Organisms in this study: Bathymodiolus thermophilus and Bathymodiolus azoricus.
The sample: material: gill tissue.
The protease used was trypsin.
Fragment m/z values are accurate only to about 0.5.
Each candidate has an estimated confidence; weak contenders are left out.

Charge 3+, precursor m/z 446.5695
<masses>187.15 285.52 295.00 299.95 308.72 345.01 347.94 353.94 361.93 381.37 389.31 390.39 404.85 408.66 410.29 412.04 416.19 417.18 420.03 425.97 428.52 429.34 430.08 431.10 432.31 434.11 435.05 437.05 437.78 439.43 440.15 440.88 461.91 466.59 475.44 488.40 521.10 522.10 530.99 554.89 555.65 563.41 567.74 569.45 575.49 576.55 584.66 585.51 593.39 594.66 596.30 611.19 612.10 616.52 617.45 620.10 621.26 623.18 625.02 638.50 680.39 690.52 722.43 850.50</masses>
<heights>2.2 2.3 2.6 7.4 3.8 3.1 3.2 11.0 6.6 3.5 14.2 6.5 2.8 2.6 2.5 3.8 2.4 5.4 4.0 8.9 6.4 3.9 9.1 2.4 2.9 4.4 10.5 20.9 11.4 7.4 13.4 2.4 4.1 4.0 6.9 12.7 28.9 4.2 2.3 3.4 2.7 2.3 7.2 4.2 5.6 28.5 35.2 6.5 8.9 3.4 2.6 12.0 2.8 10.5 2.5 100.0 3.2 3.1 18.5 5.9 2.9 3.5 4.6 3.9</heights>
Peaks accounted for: 620.10 y10^2; 576.55 y9^2; 389.31 y3; 488.40 y4; 616.52 y5; 593.39 b5; 425.97 b7^2; 722.43 b6; 850.50 b7; 308.72 y5^2; 617.45 y5+i; 187.15 b2
Proposed sequence: VSKDYEQVIEK (confidence 99%)
Chemical formula: C59H96N14O21; Bonds covered: 6 of 10; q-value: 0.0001; Precursor neutral mass: 1336.687 Da